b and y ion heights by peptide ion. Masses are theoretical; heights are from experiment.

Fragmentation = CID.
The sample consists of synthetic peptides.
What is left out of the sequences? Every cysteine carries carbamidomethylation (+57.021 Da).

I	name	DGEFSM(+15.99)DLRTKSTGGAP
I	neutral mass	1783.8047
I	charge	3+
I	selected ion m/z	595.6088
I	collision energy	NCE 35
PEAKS
	835.378;1000 <b16^2>
	835.396;1000 <y16^2>
	742.364;383 <y14^2>
	742.838;383 <b13^2>
	668.830;106 <y13^2>
	494.283;60 <y10^2>
	799.859;54 <b15^2>
	806.885;37 <y15^2>
	302.098;37 <b3>
	534.227;28 <b9^2>
	798.261;27 <b7>
	625.314;24 <y12^2>
	449.167;24 <b4>
	536.199;23 <b5>
	771.349;21 <b14^2>
	1067.446;18 <b9>
	489.230;14 <y6>
	987.558;12 <y10>
	911.345;11 <b8>
	683.234;11 <b6>
	1168.494;9 <b10>
	718.373;8 <y8>
	874.474;7 <y9>
	692.314;7 <b12^2>
	437.741;7 <y9^2>
	301.151;6 <y4>
	648.798;6 <b11^2>
	173.056;5 <b2>
	402.198;5 <y5>
	187.108;5 <y2>
	617.325;5 <y7>
	244.129;4 <y3>
	309.166;3 <y7^2>
	1541.690;1 <b14>
	1102.585;1 <y11>
	1336.653;1 <y13>

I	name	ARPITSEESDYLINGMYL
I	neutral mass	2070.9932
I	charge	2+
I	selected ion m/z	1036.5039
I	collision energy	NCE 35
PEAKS
	1475.738;1000 <b13>
	971.479;615 <b9>
	1362.654;520 <b12>
	970.957;459 <b17^2>
	1249.570;376 <b11>
	823.438;338 <y7>
	823.905;338 <b15^2>
	1086.506;226 <b10>
	1589.781;218 <b14>
	710.354;158 <y6>
	597.270;149 <y5>
	884.447;130 <b8>
	986.502;120 <y8>
	1777.843;119 <b16>
	1844.862;112 <y16>
	755.405;65 <b7>
	1646.802;60 <b15>
	795.394;55 <b14^2>
	681.830;39 <b12^2>
	1533.678;35 <y13>
	539.330;34 <b5>
	1317.603;32 <y11>
	1188.561;31 <y10>
	438.282;31 <b4>
	483.227;28 <y4>
	626.362;27 <b6>
	295.165;24 <y2>
	1634.725;20 <y14>
	1101.529;15 <y9>
	1446.646;15 <y12>
	625.288;14 <b11^2>
	426.206;14 <y3>
	486.243;5 <b9^2>
	1747.809;1 <y15>

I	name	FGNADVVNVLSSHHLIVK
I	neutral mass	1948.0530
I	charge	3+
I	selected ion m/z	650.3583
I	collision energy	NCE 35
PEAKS
	780.449;1000 <y14^2>
	872.989;707 <y16^2>
	901.500;611 <y17^2>
	901.981;611 <b17^2>
	815.967;590 <y15^2>
	673.401;550 <y12^2>
	722.935;358 <y13^2>
	623.867;167 <y11^2>
	390.177;106 <b4>
	817.384;95 <b8>
	852.447;89 <b16^2>
	319.140;80 <b3>
	604.273;67 <b6>
	505.204;66 <b5>
	460.769;57 <y8^2>
	920.531;53 <y8>
	609.408;52 <y5>
	205.097;43 <b2>
	1033.615;34 <y9>
	517.311;33 <y9^2>
	472.349;30 <y4>
	746.467;29 <y6>
	795.905;27 <b15^2>
	916.452;25 <b9>
	246.181;22 <y2>
	359.265;21 <y3>
	833.499;20 <y7>
	566.846;15 <y10^2>
	739.363;13 <b14^2>
	703.341;11 <b7>
	1029.536;9 <b10>
	417.253;9 <y7^2>
	1203.600;5 <b12>
	1116.568;4 <b11>
	1246.727;3 <y11>
	1132.684;3 <y10>
	1345.795;1 <y12>
	1477.718;1 <b14>
	1340.659;1 <b13>

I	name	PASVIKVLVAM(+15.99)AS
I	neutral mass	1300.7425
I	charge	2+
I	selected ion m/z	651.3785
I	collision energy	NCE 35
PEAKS
	907.598;1000 <b9>
	808.529;851 <b8>
	598.857;710 <b12^2>
	563.339;443 <b11^2>
	494.228;384 <y5>
	395.159;323 <y4>
	978.635;288 <b10>
	468.282;281 <b5>
	947.559;252 <y9>
	607.312;205 <y6>
	834.475;203 <y8>
	695.445;184 <b7>
	1133.660;159 <y11>
	324.122;126 <y3>
	596.377;118 <b6>
	355.198;113 <b4>
	706.380;82 <y7>
	567.334;77 <y11^2>
	1125.670;71 <b11>
	1046.628;45 <y10>
	489.821;35 <b10^2>
	256.129;32 <b3>
	523.818;14 <y10^2>
	474.283;11 <y9^2>
	1204.697;11 <y12>
	1196.707;6 <b12>
	454.302;6 <b9^2>
	348.226;2 <b7^2>

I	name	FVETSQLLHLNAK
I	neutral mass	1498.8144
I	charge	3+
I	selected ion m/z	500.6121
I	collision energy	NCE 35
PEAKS
	627.346;1000 <y11^2>
	562.825;131 <y10^2>
	247.144;90 <b2>
	676.880;71 <y12^2>
	677.362;71 <b12^2>
	512.301;44 <y9^2>
	582.336;15 <y5>
	376.187;13 <b3>
	468.785;12 <y8^2>
	477.234;9 <b4>
	404.756;8 <y7^2>
	695.420;7 <y6>
	528.280;6 <b9^2>
	445.277;6 <y4>
	808.504;5 <y7>
	564.266;5 <b5>
	348.214;4 <y6^2>
	641.843;3 <b11^2>
	332.193;3 <y3>
	291.672;2 <y5^2>
	805.409;2 <b7>
	692.325;2 <b6>
	936.562;1 <y8>
	147.113;1 <y1>
	1023.595;1 <y9>
	1055.552;1 <b9>
	1124.642;1 <y10>
	166.600;1 <y3^2>
	918.493;1 <b8>
	223.142;1 <y4^2>